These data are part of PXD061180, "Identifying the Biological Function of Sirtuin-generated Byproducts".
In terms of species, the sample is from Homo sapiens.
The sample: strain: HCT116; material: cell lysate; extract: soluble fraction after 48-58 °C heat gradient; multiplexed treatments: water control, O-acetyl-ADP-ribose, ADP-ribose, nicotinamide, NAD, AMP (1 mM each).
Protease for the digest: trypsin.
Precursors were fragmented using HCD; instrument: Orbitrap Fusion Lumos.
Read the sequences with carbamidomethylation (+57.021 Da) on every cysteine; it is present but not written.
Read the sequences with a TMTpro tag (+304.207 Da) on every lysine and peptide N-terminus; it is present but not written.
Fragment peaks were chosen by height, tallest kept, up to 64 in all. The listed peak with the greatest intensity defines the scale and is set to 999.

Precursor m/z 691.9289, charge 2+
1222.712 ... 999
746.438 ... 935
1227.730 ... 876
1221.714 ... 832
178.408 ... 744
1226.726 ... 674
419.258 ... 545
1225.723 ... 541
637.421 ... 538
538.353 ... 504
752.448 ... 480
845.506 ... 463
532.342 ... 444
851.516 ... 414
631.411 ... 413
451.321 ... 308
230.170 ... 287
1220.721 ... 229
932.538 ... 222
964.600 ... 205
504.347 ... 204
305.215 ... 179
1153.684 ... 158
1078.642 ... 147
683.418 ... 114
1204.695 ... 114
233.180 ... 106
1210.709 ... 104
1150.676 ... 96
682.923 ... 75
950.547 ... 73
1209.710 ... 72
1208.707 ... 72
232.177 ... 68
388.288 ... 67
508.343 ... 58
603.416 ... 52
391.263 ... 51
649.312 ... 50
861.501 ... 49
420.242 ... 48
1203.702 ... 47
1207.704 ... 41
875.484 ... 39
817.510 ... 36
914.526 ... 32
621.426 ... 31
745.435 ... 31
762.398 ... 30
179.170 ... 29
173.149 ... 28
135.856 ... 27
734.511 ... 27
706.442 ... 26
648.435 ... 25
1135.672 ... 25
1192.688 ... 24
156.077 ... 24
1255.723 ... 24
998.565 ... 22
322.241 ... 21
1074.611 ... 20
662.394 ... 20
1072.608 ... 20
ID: NIVDVSK (99%)
Modified residues: only the fixed ones
Calculated monoisotopic mass: 1381.8426 Da
Matched intensity: 47%
From protein: Magnesium-dependent phosphatase 1 (MDP1, Q86V88)
Position in protein: 127-133
Species: Homo sapiens
Fragment matches:
305.22	whole tag
391.26	a1
419.26	b1
451.32	y1
504.35	a2
532.34	b2
538.35	y2
603.42	a3
631.41	b3
637.42	y3
682.92	p-H2O(2+)
683.42	p-NH3(2+)
746.44	b4
752.45	y4
817.51	a5
845.51	b5
851.52	y5
914.53	b6-H2O
932.54	b6
964.60	y6